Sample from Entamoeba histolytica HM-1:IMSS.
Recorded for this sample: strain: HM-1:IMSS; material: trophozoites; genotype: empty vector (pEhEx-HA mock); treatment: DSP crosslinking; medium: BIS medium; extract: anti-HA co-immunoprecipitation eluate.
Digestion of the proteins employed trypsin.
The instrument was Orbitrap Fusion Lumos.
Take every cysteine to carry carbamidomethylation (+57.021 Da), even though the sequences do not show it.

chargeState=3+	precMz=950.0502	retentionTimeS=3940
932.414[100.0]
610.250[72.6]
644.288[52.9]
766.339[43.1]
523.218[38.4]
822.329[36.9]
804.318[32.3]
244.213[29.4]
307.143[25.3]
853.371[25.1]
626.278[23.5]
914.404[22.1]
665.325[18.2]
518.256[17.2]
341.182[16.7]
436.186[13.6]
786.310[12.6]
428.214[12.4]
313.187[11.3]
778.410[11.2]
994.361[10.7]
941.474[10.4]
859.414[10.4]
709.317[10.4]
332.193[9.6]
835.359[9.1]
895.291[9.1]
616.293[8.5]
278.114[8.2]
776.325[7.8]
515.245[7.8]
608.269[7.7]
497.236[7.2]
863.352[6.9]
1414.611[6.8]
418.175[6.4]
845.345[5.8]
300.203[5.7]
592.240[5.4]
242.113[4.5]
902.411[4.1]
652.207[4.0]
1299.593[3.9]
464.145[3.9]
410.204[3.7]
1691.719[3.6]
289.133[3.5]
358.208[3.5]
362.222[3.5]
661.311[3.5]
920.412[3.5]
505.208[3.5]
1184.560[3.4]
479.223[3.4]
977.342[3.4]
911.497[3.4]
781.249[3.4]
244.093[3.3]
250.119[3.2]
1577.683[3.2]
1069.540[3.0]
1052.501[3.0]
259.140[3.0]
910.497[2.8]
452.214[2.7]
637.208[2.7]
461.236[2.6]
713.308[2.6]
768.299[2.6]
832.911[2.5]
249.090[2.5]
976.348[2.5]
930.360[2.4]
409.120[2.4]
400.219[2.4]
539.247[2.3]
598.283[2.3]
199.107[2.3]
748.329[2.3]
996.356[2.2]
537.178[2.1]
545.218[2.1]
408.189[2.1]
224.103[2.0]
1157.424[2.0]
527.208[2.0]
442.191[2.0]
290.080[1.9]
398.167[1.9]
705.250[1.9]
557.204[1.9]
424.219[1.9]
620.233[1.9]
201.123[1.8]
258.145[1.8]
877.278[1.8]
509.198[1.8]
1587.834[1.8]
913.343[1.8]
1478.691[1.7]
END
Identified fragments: 332.193 y3 +GQK; 461.236 y4 +E; 518.256 y5 +G; 665.325 y6 +F; 778.410 y7 +L; 941.474 y8 +Y; 1069.540 y9 +Q; 1184.560 y10 +D; 1299.593 y11 +D; 1414.611 y12 +D; 1577.683 y13 +Y; 1691.719 y14 +N; 249.090 b2 +M[+15.9949]T; 409.120 b3 +C; 537.178 b4 +Q; 652.207 b5 +D; 781.249 b6 +E; 895.291 b7 +N; 994.361 b8 +V; 1157.424 b9 +Y; 258.145 y2-NH3; 1052.501 y9-NH3; 877.278 b7-H2O; 930.360 b8-CH4SO; 976.348 b8-H2O; 977.342 b8-NH3
Proposed peptide: M[+15.9949]TCQDENVYNYDDDQYLFGEGQK [very high]
Mods: oxidation on M1
Monoisotopic mass: 2847.1276 Da
Precursor error: +0.4 ppm
Cleavages seen: 19 of 22
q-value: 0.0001
From protein: Uncharacterized protein (EHI_104740, C4LZ82)
Taxon: Entamoeba histolytica